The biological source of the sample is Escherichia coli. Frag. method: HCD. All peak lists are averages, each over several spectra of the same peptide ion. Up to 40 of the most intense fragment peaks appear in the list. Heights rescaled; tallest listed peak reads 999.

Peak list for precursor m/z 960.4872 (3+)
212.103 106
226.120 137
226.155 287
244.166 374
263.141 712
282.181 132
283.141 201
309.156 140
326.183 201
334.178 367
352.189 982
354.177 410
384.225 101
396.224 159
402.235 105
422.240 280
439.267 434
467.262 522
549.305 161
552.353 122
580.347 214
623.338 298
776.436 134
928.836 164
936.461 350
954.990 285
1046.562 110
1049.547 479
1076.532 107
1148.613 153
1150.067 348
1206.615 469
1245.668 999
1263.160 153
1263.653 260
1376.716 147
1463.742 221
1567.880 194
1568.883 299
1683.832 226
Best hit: AGGPALLFEN(deam)PKGYSMPVLC(cam)NLFGTPK - 99%
Calculated monoisotopic mass: 2878.4398 Da
Explained intensity: 61%
Cleavages seen: 16 of 26
From protein: 3-octaprenyl-4-hydroxybenzoate carboxy-lyase (ubiD, P0AAB4)
Residues: 45-71
Organism: Escherichia coli
Residues whose order the peaks leave open: A1-P4, F8-N10, P11-K12, G13-Y14, N21-L22, G24-T25, P26-K27
Annotated peaks: 212.103 is internal-GGP, 226.120 is internal-GPA, 226.155 is y2-18, 244.166 is y2, 282.181 is internal-PAL, 283.141 is b4, 326.183 is a5, 354.177 is b5, 384.225 is y4-18, 402.235 is y4, 439.267 is a6, 467.262 is b6, 549.305 is y5, 552.353 is a7, 580.347 is b7, 623.338 is y11(2+), 776.436 is y7, 936.461 is y8, 954.990 is y17(2+), 1049.547 is y9, 1148.613 is y10, 1245.668 is y11, 1263.653 is y22(2+), 1376.716 is y12, 1463.742 is y13, 1683.832 is y15